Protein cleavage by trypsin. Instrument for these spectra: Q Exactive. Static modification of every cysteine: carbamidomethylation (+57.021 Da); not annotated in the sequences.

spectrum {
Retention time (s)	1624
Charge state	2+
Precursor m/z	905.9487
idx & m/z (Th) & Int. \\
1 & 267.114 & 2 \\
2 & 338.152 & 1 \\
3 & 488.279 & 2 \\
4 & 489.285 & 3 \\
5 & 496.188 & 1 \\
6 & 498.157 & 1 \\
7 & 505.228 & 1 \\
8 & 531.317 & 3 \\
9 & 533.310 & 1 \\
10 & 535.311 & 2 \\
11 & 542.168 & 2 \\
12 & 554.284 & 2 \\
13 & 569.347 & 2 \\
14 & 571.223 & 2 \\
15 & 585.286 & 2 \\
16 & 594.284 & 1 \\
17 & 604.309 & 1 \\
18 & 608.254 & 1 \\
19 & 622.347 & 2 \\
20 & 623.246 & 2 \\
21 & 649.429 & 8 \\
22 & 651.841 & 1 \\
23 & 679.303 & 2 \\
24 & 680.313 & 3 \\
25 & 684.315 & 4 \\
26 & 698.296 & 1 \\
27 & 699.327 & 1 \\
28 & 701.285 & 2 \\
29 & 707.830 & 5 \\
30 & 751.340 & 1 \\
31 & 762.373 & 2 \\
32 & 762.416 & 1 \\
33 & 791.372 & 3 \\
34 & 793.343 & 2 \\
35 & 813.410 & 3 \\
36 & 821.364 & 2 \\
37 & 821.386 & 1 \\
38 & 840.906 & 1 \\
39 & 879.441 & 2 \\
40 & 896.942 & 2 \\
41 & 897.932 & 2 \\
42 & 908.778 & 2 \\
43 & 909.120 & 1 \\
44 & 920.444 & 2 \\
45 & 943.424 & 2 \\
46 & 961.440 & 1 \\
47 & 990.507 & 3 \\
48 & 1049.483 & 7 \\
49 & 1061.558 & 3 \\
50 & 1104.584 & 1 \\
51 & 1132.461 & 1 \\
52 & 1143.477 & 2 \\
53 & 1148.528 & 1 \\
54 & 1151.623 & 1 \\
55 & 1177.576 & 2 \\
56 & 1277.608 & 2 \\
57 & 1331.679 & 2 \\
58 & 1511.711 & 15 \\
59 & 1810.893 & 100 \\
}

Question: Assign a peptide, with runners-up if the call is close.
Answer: LVSPHEVEVAAADGSSSR, probability 0.99

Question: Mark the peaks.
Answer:
y6: 608.254
y7 +A: 679.303
y9 +AA: 821.364
y10 +V: 920.444
y11 +E: 1049.483
y13 +EV: 1277.608
y14++ +H: 707.830
y15 +P: 1511.711
b7: 762.416
b9 +EV: 990.507
b10 +A: 1061.558
y14-NH3++: 699.327
y16-NH3++: 791.372
y17-NH3++: 840.906
p-H2O++: 896.942
p: 1810.893

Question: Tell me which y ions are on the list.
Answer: y6, y7, y9, y10, y11, y13, y14 and y15.

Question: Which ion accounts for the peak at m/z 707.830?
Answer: Peak m/z 707.830 -> y14++: the last 14 residues (HEVEVAAADGSSSR), charge 2+.

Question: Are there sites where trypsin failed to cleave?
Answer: The peptide contains none.

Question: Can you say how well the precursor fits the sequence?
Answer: Theory gives m/z 905.9501; the error is then -1.6 ppm.